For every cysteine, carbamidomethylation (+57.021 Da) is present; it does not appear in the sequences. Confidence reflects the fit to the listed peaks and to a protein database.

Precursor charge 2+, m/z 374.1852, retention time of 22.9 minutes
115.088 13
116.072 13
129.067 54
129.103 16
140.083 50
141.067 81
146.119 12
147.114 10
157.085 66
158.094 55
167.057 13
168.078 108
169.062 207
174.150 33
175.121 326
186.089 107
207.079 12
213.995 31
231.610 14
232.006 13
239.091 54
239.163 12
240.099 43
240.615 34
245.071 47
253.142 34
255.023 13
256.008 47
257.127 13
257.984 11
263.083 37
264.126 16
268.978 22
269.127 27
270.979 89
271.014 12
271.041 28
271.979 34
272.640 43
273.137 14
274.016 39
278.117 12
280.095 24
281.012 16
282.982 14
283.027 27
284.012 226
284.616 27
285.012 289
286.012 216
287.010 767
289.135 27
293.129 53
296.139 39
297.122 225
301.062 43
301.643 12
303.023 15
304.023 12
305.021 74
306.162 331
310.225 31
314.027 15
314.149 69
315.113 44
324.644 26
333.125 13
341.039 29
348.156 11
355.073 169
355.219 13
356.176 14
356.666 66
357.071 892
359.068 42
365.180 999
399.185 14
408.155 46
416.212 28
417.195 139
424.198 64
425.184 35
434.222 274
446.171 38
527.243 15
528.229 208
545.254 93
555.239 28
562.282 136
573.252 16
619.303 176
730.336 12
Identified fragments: 175.12 = y1, 306.16 = y2, 434.22 = y3, 562.28 = y4, 619.30 = y5, 186.09 = b2, 314.15 = b3, 573.25 = b5, 289.14 = y2-NH3, 416.21 = y3-H2O, 417.20 = y3-NH3, 545.25 = y4-NH3, 301.64 = y5-NH3²⁺, 168.08 = b2-H2O, 169.06 = b2-NH3, 296.14 = b3-H2O, 297.12 = b3-NH3, 424.20 = b4-H2O, 425.18 = b4-NH3, 555.24 = b5-H2O, 158.09 = a2, 365.18 = parent-H2O²⁺, 257.13 = QQ internal
Leading candidate: QGQQMR
Probability: 0.99
Alternatives: none found
Modified residues: none
Elemental formula: C28H50N12O10S
Precursor mass error: +8.7 ppm
Share of listed intensity explained: 43%
Protein: AT-rich interactive domain-containing protein 3B (ARID3B, Q8IVW6)
Residues: 31-36
Residues whose order the peaks leave open: none

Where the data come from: Taxonomy: Homo sapiens. The protease used was trypsin. Fragmentation used: HCD.